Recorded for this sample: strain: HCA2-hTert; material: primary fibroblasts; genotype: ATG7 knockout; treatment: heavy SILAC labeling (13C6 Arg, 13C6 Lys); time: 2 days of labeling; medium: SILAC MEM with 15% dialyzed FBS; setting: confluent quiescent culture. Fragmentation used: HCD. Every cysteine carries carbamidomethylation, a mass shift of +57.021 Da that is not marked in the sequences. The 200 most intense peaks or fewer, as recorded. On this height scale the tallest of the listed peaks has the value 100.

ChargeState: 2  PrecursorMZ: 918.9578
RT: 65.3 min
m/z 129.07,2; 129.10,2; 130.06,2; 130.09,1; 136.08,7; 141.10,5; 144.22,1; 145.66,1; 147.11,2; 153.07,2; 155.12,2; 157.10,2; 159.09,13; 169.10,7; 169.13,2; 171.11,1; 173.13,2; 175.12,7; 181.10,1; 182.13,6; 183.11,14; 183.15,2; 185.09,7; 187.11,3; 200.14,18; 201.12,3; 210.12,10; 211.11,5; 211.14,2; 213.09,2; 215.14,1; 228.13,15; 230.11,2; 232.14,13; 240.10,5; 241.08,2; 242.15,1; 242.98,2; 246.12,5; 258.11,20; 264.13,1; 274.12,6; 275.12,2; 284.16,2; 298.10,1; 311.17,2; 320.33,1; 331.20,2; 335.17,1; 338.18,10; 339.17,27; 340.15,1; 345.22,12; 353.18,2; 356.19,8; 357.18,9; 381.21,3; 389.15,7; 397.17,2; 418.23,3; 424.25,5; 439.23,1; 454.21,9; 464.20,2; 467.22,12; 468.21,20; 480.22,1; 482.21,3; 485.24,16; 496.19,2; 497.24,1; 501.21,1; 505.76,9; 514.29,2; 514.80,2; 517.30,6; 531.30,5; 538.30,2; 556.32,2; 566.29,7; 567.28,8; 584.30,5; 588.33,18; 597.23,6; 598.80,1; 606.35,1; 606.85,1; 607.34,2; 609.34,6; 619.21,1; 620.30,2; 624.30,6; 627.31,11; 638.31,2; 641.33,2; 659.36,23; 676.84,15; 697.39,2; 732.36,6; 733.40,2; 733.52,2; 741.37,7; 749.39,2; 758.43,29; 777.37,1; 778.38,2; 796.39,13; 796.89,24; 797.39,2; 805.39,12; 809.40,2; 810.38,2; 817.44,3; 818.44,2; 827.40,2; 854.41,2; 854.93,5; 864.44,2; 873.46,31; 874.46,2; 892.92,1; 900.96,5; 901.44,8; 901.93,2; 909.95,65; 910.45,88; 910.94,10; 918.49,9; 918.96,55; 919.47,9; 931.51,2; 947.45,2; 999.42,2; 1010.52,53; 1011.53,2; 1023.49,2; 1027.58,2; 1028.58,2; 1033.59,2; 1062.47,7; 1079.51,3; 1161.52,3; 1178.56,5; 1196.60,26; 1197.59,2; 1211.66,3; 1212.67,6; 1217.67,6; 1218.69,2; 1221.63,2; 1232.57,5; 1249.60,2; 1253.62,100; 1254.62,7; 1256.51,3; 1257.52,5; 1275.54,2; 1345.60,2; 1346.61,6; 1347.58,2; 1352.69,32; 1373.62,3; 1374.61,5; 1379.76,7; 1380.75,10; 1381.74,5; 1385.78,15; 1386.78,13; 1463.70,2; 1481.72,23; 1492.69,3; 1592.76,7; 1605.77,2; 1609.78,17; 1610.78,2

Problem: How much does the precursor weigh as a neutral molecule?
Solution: 1835.901 Da, obtained as 2 × (m/z − 1.00728).

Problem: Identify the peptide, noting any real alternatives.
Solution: QVQEVGWHDVAGWLGR (0.99)

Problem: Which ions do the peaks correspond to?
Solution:
- internal AG, 129.07
- internal VG-CO, 129.10
- internal VG, 157.10
- W immonium, 159.09
- internal VA, 171.11
- y1, 175.12
- a2, 200.14
- b2-H2O, 210.12
- b2-NH3, 211.11
- b2, 228.13
- internal QE-CO, 230.11
- y2, 232.14
- internal QE-H2O, 240.10
- internal QE, 258.11
- b3-H2O, 338.18
- b3-NH3, 339.17
- y3, 345.22
- b3, 356.19
- internal VQE, 357.18
- b4-H2O, 467.22
- b4-NH3, 468.21
- b4, 485.24
- internal GWHD, 496.19
- y9-NH3 2+, 497.24
- y9 2+, 505.76
- y4, 531.30
- b5-H2O, 566.29
- b5-NH3, 567.28
- b5, 584.30
- y5, 588.33
- y10 2+, 598.80
- b6-NH3, 624.30
- y11 2+, 627.31
- b6, 641.33
- y6, 659.36
- y12 2+, 676.84
- y13-H2O 2+, 732.36
- y13 2+, 741.37
- y7, 758.43
- y14-H2O 2+, 796.39
- y14-NH3 2+, 796.89
- y14-NH3 2+ isotope, 797.39
- y14 2+, 805.39
- b7-H2O, 809.40
- b7-NH3, 810.38
- b7, 827.40
- y15 2+, 854.93
- y8, 873.46
- y8 isotope, 874.46
- parent-H2O 2+, 909.95
- parent-NH3 2+, 910.45
- parent-NH3 2+ isotope, 910.94
- parent 2+, 918.96
- parent 2+ isotope, 919.47
- b8-NH3, 947.45
- y9, 1010.52
- y9 isotope, 1011.53
- b9-NH3, 1062.47
- b10-NH3, 1161.52
- b10, 1178.56
- y10, 1196.60
- y10 isotope, 1197.59
- b11-NH3, 1232.57
- b11, 1249.60
- y11, 1253.62
- y11 isotope, 1254.62
- y12, 1352.69
- y13-H2O, 1463.70
- y13, 1481.72
- b13, 1492.69
- y14-NH3, 1592.76
- b14, 1605.77
- y14, 1609.78
- y14 isotope, 1610.78